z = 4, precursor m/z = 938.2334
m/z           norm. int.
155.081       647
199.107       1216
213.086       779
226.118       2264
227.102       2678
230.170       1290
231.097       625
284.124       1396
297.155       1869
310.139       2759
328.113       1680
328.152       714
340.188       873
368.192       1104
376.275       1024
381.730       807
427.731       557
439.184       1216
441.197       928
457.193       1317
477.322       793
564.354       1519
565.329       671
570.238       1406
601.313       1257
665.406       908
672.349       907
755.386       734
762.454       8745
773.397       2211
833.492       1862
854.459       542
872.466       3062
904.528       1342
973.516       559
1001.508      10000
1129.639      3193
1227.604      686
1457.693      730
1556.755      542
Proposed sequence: (tmt)-QQDATVEPETEVVGPELPDDLEPQAAPTSTK(tmt)
Confidence: 99%
PTMs: a TMT 6/10/11-plex tag on the N-terminus and a TMT 6/10/11-plex tag on K31
Calculated monoisotopic mass: 3748.8937 Da
Precursor error: +2.9 ppm
Intensity explained: 97%
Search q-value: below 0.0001
From protein: DNA-directed RNA polymerase I subunit RPA34 (POLR1G, O15446)
Neutral mass: 3748.904 Da
Fragment ions:
155.081,int(GP)
199.107,int(PT)
213.086,int(PD)
226.118,int(PQ)
227.102,int(EP)
230.170,intact tag
231.097,int(ET)
284.124,int(GPE)
297.155,int(PQA)
310.139,int(PET-H2O)
328.113,int(PDD)
328.152,int(PET)
340.188,int(PEL)
368.192,int(PQAA)
376.275,y1
381.730,y5^2
441.197,int(LPDD)
457.193,int(EPET)
477.322,y2
564.354,y3
565.329,y9^2
570.238,int(PDDLE)
601.313,b3
665.406,y4
672.349,b4
755.386,b5-H2O
762.454,y5
773.397,b5
833.492,y6
854.459,b6-H2O
872.466,b6
904.528,y7
973.516,a7
1001.508,b7
1129.639,y9
1227.604,b9
1457.693,b11
1556.755,b12

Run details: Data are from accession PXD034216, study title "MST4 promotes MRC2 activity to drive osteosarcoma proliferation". Species of origin: Homo sapiens. Proteins were subjected to digestion with trypsin. For these measurements the instrument was Orbitrap Fusion and fragmentation was done by HCD.